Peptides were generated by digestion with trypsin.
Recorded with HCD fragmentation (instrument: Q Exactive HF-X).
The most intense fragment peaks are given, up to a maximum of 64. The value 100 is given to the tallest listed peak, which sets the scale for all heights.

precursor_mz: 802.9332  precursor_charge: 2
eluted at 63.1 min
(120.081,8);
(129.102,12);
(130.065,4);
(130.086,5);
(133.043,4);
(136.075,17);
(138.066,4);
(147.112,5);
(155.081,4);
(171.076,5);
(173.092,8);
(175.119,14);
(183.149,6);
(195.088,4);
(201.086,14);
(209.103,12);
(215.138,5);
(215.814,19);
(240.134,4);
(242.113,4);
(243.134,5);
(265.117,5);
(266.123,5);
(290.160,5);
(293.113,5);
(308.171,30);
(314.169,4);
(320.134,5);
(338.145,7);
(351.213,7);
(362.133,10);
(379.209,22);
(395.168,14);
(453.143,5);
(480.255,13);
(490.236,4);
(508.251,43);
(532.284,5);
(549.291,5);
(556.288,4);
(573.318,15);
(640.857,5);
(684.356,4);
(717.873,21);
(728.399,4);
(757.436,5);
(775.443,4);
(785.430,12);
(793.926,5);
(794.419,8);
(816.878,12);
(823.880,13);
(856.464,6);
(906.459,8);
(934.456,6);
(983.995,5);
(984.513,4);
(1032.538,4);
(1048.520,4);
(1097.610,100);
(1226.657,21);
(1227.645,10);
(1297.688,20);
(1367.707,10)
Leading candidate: IGHAEPGSVALPGIMR (0.90)
Formula: C70H117N21O20S; Backbone bonds with an ion: 7 of 15; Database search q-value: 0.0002; Neutral mass: 1603.852 Da
Assigned peaks:
(120.081,8) <none>;
(129.102,12) <none>;
(130.065,4) <none>;
(130.086,5) <none>;
(133.043,4) <none>;
(136.075,17) <none>;
(138.066,4) <none>;
(147.112,5) <none>;
(155.081,4) <PG internal>;
(171.076,5) <none>;
(173.092,8) <AE-CO internal>;
(175.119,14) <y1>;
(183.149,6) <none>;
(195.088,4) <GH internal>;
(201.086,14) <AE internal>;
(209.103,12) <HA internal>;
(215.138,5) <none>;
(215.814,19) <none>;
(240.134,4) <none>;
(242.113,4) <PGS internal>;
(243.134,5) <none>;
(265.117,5) <none>;
(266.123,5) <GHA internal>;
(290.160,5) <b3-H2O>;
(293.113,5) <none>;
(308.171,30) <b3>;
(314.169,4) <none>;
(320.134,5) <HAE-H2O internal>;
(338.145,7) <HAE internal>;
(351.213,7) <a4>;
(362.133,10) <none>;
(379.209,22) <b4>;
(395.168,14) <GHAE internal>;
(453.143,5) <none>;
(480.255,13) <a5>;
(490.236,4) <b5-H2O>;
(508.251,43) <b5>;
(532.284,5) <none>;
(549.291,5) <none>;
(556.288,4) <y5-NH3>;
(573.318,15) <y5>;
(640.857,5) <none>;
(684.356,4) <none>;
(717.873,21) <y14^2>;
(728.399,4) <none>;
(757.436,5) <y7>;
(775.443,4) <none>;
(785.430,12) <none>;
(793.926,5) <precursor-H2O^2>;
(794.419,8) <precursor-NH3^2>;
(816.878,12) <none>;
(823.880,13) <none>;
(856.464,6) <none>;
(906.459,8) <none>;
(934.456,6) <none>;
(983.995,5) <none>;
(984.513,4) <none>;
(1032.538,4) <b11>;
(1048.520,4) <none>;
(1097.610,100) <y11>;
(1226.657,21) <y12>;
(1227.645,10) <none>;
(1297.688,20) <y13>;
(1367.707,10) <none>